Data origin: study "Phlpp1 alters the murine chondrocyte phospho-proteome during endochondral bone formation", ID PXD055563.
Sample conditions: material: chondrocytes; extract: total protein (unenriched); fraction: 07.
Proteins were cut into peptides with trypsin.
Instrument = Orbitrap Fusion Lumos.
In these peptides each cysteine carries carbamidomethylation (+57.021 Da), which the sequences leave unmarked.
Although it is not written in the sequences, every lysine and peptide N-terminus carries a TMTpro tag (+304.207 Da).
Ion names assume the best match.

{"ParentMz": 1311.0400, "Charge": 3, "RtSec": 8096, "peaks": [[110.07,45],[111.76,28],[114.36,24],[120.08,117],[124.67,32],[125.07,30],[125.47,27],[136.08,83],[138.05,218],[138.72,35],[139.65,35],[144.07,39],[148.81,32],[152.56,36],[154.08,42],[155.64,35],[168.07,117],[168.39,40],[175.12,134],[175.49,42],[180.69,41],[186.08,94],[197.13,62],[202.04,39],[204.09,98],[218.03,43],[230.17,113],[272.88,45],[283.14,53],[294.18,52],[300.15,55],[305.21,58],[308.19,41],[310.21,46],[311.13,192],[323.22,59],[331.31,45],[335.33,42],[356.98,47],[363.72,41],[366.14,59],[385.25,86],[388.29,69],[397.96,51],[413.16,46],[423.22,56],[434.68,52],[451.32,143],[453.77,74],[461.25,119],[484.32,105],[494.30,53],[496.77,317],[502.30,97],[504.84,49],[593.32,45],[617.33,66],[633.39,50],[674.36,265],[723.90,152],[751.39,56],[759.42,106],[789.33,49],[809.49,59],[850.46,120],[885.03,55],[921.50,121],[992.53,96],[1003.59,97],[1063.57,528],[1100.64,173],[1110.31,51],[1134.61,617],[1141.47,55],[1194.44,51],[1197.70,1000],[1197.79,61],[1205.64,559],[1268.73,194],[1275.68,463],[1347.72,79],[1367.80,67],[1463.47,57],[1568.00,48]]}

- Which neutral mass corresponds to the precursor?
  Subtract 1.00728 from the m/z and multiply the result by 3: 3930.098 Da.

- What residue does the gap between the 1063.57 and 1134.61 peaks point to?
  A residue mass of 71.04, that of alanine (A), matches the observed gap of 71.04.

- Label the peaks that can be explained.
  - y1, 175.12
- y3, 385.25
- y4, 484.32
- y7, 809.49
- y8^2, 453.77
- y9, 1003.59
- y9^2, 502.30
- y10, 1100.64
- y11, 1197.70
- y12, 1268.73
- y13, 1367.80
- b4, 593.32
- b6, 751.39
- b7, 850.46
- b8, 921.50
- b9, 992.53
- b10, 1063.57
- b11, 1134.61
- b12, 1205.64
- b14, 1347.72
- int. PV, 197.13
- int. PPV, 294.18
- int. EVA, 300.15
- int. PPVE, 423.22
- int. PPPPVE, 617.33
- intact tag, 305.21

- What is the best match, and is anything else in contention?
  GSSGASVAAAAAAAVAVVESMVTATEVAPPPPPVEVPIR, almost certain

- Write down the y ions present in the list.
  y1, y3, y4, y7, y8, y9, y10, y11, y12 and y13.